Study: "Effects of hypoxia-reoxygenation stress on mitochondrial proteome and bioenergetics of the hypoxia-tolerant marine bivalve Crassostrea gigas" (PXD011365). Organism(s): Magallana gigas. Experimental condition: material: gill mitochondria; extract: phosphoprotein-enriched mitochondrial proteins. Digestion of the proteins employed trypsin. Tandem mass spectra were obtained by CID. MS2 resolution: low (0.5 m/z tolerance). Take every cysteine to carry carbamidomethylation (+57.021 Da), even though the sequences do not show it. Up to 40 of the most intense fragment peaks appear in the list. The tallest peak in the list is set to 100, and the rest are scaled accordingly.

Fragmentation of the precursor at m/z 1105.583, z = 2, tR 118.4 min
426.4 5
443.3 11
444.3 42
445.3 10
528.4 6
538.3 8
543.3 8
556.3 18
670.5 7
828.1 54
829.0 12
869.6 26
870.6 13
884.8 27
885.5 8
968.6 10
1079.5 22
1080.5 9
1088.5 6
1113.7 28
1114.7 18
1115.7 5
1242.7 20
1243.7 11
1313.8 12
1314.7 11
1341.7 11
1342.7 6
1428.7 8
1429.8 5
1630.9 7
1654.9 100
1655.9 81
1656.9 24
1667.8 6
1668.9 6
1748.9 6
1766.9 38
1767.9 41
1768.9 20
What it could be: {"ITEVLPEDAEPFPTGAVPSLK": 0.90}
Mods: none | Elemental formula: C101H160N22O33 | Calculated mass: 2209.1518 Da | Explained intensity: 91% | Bond coverage: 9 of 20 | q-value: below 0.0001 | Residues the ladder does not order: I1-V4, P6-E7, P11-F12, P13-A16, P18-K21
Marked peaks: 426.4 is y(4)-H2O, 443.3 is b(4), 444.3 is y(4), 445.3 is y(4) isotope, 528.4 is a(5), 538.3 is b(5)-H2O, 543.3 is y(5), 556.3 is b(5), 828.1 is y(16)^2, 869.6 is y(9), 870.6 is y(9) isotope, 884.8 is y(17)^2, 968.6 is b(9), 1079.5 is b(10)-H2O, 1080.5 is b(10)-H2O isotope, 1113.7 is y(11), 1114.7 is y(11) isotope, 1242.7 is y(12), 1243.7 is y(12) isotope, 1313.8 is y(13), 1314.7 is y(13) isotope, 1341.7 is b(12), 1342.7 is b(12) isotope, 1428.7 is y(14), 1429.8 is y(14) isotope, 1654.9 is y(16), 1655.9 is y(16) isotope, 1667.8 is b(16), 1668.9 is b(16) isotope, 1748.9 is b(17)-H2O, 1766.9 is b(17), 1767.9 is y(17), 1768.9 is y(17) isotope